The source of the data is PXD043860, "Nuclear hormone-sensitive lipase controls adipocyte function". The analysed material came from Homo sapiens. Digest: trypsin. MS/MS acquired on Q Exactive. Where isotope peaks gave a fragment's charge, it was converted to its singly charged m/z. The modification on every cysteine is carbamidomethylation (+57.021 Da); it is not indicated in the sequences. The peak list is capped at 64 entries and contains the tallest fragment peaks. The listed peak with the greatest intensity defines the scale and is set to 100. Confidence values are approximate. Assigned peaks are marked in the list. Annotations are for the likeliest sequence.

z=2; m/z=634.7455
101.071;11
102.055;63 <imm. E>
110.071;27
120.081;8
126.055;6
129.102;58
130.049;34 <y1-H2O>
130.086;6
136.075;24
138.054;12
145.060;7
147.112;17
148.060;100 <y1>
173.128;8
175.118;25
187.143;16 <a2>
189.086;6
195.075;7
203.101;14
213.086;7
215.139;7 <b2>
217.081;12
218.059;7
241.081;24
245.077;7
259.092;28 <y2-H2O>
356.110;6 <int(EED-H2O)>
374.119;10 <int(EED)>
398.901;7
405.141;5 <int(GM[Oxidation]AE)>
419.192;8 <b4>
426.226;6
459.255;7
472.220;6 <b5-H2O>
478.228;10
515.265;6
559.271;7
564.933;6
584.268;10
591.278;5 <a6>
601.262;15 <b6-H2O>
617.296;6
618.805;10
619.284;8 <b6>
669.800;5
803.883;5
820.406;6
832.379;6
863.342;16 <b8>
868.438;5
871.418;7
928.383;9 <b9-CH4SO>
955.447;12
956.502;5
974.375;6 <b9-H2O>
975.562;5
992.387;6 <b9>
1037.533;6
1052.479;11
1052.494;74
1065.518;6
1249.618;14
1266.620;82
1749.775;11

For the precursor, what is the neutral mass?
1267.476 Da [(m/z − 1.00728) × 2].

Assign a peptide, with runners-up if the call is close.
TLGM[Oxidation]AEEDEEE (99%)

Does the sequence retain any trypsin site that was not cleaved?
None were missed.

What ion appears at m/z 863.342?
The signal at m/z 863.342 is annotated b8: the first 8 residues (TLGMAEED), charge 1+.